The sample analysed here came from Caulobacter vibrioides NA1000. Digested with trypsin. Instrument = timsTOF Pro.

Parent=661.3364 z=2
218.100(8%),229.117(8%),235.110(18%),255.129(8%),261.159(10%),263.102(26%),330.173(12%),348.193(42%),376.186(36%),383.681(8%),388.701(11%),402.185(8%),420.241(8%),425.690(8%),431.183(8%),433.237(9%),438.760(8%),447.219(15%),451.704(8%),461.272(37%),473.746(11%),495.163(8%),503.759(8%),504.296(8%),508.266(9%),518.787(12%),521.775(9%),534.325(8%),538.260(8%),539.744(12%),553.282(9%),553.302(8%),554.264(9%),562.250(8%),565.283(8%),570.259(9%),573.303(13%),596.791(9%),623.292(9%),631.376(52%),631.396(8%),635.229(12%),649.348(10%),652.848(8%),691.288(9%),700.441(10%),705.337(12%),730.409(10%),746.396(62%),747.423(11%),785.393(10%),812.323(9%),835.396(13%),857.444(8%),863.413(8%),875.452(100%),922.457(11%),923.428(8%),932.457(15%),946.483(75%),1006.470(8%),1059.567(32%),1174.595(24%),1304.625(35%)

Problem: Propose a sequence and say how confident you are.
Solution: {"FDLAEDGLLSNK": "firm"}

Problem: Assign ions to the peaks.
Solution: [(261.159, "y2"), (461.272, "y4"), (631.376, "y6"), (746.396, "y7"), (875.452, "y8"), (946.483, "y9"), (473.746, "y9^2+"), (1059.567, "y10"), (1174.595, "y11"), (263.102, "b2"), (376.186, "b3"), (447.219, "b4"), (691.288, "b6"), (330.173, "y3-18"), (857.444, "y8-18"), (521.775, "y10-17^2+"), (235.110, "a2"), (229.117, "DL internal")]